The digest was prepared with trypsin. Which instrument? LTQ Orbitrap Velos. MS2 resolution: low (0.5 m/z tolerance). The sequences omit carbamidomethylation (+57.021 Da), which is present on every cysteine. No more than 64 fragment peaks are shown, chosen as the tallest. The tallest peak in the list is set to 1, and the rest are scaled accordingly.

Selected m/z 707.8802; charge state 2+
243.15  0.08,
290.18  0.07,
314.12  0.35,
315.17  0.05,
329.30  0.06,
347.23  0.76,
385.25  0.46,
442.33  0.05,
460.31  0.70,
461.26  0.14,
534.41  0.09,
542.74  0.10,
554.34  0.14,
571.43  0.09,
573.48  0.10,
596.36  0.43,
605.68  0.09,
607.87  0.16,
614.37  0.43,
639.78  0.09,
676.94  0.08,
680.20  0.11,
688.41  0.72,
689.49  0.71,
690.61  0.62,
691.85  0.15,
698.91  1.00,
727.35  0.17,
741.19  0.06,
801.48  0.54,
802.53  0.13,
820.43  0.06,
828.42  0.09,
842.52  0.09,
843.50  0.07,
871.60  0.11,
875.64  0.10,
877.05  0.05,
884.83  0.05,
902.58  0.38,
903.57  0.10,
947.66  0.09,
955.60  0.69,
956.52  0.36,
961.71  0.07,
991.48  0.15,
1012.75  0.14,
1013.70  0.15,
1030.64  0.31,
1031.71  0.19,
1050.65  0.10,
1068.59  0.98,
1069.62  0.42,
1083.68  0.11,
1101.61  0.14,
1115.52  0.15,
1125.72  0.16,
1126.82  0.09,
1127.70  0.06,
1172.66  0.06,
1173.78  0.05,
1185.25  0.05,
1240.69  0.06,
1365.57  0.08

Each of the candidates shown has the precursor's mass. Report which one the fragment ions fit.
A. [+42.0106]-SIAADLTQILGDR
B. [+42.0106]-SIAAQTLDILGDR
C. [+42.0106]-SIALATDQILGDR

Candidate B.

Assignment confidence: confident
Fragment assignments: p-H2O++ 698.91; b10 1068.59; y3 347.23; y6 688.41; y4 460.31; b9 955.60; y7 801.48; b4 385.25; b6 614.37; b6-H2O 596.36; b10 M+1 1069.62; y8 902.58; b9 M+1 956.52; b3 314.12; y9 1030.64; y9 M+1 1031.71; b7 727.35; b11 1125.72; y10 1101.61; y4 M+1 461.26; y7 M+1 802.53; y10-H2O 1083.68; y5 573.48; y8 M+1 903.57; b10-H2O 1050.65; b8 842.52; b11 M+1 1126.82; b2 243.15; y2 290.18; y3-H2O 329.30; b12 1240.69; y11 1172.66; y11 M+1 1173.78; y4-H2O 442.33